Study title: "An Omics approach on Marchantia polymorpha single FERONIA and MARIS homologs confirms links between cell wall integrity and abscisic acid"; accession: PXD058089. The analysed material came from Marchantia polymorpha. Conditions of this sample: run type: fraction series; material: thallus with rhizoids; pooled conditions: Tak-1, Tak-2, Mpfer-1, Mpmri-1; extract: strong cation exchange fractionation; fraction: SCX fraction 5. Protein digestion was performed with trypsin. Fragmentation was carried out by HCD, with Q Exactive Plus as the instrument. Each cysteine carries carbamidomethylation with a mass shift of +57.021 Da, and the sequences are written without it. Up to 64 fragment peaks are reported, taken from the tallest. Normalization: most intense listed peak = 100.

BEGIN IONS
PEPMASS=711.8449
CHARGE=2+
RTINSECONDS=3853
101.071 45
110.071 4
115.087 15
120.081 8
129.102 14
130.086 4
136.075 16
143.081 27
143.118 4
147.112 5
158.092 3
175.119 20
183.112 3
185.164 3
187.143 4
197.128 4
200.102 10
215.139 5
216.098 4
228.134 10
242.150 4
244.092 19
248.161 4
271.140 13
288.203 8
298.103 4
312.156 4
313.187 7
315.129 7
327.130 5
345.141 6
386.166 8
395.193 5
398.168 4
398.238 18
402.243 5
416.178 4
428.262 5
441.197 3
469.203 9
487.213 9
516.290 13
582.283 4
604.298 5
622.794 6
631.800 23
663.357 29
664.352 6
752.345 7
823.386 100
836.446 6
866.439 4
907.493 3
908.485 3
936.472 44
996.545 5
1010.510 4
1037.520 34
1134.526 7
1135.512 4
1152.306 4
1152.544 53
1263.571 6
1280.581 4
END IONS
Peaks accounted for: 175.119 y1 +R | 288.203 y2 +I | 402.243 y3 +N | 516.290 y4 +N | 663.357 y5 +F | 823.386 y6 +C | 936.472 y7 +I | 1037.520 y8 +T | 1152.544 y9 +D | 143.081 b2 +AA | 271.140 b3 +Q | 386.166 b4 +D | 487.213 b5 +T | 158.092 y1-NH3 | 1134.526 y9-H2O | 1135.512 y9-NH3 | 1263.571 y10-NH3 | 631.800 y10-H2O(2+) | 469.203 b5-H2O | 582.283 b6-H2O | 115.087 a2 | 187.143 internal TI-CO | 197.128 internal TI-H2O | 200.102 internal AQ | 215.139 internal TI | 216.098 internal QD-CO | 228.134 internal NI | 244.092 internal QD | 315.129 internal AQD | 327.130 internal QDT-H2O | 345.141 internal QDT | 416.178 internal AQDT | 101.071 imm. Q | 120.081 imm. F
Putative peptide: AAQDTICFNNIR
Confidence: 99%
Modified residues: only the fixed ones | Molecular formula: C59H95N19O20S | Theoretical neutral mass: 1421.6721 Da | Mass error: +2.2 ppm | Explained intensity: 77% | Bonds covered: 10 of 11 | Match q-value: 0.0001 | Observed mass: 1421.675 Da